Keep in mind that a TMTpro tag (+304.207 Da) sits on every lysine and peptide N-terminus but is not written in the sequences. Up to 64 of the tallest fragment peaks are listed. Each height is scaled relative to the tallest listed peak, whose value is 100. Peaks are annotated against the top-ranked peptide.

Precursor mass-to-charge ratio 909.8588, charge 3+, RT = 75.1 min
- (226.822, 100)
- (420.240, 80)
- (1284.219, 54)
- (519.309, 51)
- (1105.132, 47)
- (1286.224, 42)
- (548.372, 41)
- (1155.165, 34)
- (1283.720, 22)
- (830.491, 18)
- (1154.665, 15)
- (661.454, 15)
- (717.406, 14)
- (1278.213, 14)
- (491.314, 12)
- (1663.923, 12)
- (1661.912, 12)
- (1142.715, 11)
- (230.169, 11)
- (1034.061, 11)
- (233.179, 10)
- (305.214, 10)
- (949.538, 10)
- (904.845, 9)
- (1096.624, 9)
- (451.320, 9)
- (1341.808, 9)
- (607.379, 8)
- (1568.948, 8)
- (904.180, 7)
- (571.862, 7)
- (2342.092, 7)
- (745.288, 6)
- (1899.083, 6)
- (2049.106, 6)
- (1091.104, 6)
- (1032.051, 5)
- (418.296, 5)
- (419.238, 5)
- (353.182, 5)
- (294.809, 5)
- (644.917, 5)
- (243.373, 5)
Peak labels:
451.32  y1+
548.37  y2+
661.45  y3+
1142.72  y7+
571.86  y7++
607.38  y8++
1341.81  y9+
1568.95  y11+
949.54  y14++
1105.13  y17++
1154.67  y18++
420.24  b1+
519.31  b2+
717.41  b4+
830.49  b5+
1034.06  b16++
1096.62  y17-NH3++
2049.11  b16-H2O+
491.31  a2+
904.18  parent-NH3+++
305.21  cleaved tag
1155.17  y18++ isotope
Assignment: DVPTINSQNIQAPLRDLPK 0.99
Modified residues: only the fixed ones
Calculated mass: 2726.5576 Da
Matched intensity: 55%
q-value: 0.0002
Organism: Bdellovibrio bacteriovorus

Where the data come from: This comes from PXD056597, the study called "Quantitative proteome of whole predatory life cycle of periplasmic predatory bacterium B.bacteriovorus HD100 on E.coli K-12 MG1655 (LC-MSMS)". Material from Bdellovibrio bacteriovorus HD100 was analysed. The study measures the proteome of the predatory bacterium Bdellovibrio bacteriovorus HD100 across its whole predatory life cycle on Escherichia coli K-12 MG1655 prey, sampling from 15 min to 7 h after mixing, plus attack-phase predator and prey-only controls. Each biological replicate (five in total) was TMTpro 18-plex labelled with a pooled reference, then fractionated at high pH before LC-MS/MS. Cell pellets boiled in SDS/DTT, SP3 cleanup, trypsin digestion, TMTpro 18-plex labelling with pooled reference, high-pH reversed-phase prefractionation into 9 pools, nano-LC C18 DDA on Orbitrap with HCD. Sample details: strain: HD100 and K-12 MG1655; material: cell pellet; genotype: wild type; medium: Ca/HEPES buffer. Digestion: trypsin. Spectrometer: Orbitrap Fusion Lumos.